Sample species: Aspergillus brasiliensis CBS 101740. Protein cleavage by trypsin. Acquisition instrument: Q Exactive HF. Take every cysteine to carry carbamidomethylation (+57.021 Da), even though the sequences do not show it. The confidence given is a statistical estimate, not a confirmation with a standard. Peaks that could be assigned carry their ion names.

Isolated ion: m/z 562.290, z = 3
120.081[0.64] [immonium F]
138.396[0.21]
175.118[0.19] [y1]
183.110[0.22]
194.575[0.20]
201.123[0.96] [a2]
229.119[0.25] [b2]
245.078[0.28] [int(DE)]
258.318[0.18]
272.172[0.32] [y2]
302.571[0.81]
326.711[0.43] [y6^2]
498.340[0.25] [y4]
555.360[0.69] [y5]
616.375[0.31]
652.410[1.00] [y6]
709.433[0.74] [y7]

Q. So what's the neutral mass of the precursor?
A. In daltons, 1683.848, from (m/z − 1.00728) × 3.

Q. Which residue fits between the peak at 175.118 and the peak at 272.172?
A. Subtraction gives 97.054, which matches the residue mass of proline (P) (97.053).

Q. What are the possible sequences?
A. {"DLDEEFNLGPGILPR": "99%"}